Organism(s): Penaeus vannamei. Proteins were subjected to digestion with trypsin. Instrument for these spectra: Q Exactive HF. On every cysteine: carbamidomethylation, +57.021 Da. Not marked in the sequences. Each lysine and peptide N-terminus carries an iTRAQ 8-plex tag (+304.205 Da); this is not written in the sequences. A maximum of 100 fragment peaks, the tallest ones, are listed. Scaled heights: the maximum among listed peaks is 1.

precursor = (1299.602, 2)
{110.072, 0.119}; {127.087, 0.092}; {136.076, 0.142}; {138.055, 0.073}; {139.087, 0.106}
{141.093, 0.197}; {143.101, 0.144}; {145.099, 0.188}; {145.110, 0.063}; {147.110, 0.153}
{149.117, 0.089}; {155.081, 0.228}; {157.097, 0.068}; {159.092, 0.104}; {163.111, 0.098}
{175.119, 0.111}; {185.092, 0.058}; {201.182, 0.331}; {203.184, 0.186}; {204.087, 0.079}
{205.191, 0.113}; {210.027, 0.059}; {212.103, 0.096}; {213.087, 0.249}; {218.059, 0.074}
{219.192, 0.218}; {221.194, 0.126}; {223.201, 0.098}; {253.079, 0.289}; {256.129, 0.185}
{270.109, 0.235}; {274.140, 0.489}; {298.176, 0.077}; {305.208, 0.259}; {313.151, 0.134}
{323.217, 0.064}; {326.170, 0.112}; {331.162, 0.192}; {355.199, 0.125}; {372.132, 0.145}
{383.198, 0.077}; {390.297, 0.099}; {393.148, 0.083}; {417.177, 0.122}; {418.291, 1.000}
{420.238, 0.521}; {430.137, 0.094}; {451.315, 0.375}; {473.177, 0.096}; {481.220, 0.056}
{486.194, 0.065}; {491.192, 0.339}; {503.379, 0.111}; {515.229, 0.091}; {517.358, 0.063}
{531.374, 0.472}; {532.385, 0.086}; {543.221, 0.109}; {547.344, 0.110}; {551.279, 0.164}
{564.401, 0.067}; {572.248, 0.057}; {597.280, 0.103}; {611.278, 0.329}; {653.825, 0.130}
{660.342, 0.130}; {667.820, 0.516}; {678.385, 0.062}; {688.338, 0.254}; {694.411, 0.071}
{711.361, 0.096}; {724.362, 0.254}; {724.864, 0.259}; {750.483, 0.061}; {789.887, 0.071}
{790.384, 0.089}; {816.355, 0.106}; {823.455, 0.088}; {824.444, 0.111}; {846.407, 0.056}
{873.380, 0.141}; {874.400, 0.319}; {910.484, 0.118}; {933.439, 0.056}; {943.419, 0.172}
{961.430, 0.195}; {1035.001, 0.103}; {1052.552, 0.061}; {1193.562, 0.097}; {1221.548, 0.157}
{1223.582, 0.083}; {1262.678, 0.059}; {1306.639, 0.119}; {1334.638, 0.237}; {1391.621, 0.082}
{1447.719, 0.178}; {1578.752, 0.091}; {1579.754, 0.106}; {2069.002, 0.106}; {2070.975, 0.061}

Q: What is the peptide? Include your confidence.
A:
1) DMHGESPYLIMFGPDICGPGT (near certain)

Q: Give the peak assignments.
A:
110.072	H immonium
136.076	Y immonium
212.103	GPG internal
256.129	y(3)-H2O
270.109	GPD internal
274.140	y(3)
313.151	y(4)-H2O
326.170	PDI internal
331.162	y(4)
372.132	CGPG internal
417.177	FGPD internal
420.238	b(1)
473.177	y(5)-H2O
491.192	y(5)
543.221	PDICG internal
551.279	b(2)
660.342	a(3)
688.338	b(3)
724.362	b(10) 2+
724.864	b(10) 2+ isotope
789.887	b(11) 2+
790.384	b(11) 2+ isotope
816.355	y(8)
846.407	a(5)
873.380	y(9)
874.400	b(5)
933.439	a(6)
943.419	b(6)-H2O
961.430	b(6)
1193.562	a(8)
1221.548	b(8)
1306.639	a(9)
1334.638	b(9)
1447.719	b(10)
1578.752	b(11)
1579.754	b(11) isotope